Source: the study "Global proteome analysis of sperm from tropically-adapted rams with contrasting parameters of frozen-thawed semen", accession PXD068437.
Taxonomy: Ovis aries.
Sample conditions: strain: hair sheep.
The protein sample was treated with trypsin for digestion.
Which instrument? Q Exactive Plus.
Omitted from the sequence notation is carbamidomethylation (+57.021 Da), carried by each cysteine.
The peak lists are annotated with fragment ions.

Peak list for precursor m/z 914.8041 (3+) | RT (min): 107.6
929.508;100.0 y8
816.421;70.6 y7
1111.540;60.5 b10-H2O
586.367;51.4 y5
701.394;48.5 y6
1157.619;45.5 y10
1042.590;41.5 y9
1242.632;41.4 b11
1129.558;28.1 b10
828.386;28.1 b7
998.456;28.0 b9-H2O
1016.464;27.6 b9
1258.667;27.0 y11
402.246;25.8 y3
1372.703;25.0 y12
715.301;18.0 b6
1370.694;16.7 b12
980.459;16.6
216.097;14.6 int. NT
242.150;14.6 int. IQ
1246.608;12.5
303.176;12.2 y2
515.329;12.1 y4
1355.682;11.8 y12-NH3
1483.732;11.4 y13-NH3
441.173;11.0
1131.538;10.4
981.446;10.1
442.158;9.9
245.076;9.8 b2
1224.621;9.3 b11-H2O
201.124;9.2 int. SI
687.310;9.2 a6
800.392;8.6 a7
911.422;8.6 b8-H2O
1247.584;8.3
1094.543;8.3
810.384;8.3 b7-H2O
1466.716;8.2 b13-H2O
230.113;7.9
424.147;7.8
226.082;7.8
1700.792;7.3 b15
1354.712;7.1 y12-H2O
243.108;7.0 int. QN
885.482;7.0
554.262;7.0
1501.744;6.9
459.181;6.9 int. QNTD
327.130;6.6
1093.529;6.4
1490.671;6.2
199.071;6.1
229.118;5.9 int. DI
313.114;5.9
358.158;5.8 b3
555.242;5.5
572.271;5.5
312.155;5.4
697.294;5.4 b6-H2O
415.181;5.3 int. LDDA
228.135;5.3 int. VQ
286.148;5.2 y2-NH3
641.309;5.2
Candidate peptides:
1. EDIYGHLTSIIQNTDILDDAIVQR (prob. 99%)
Formula: C119H192N32O42; Precursor mass error: +1.2 ppm; Share of listed intensity explained: 83%; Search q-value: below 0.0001; Observed mass: 2741.390 Da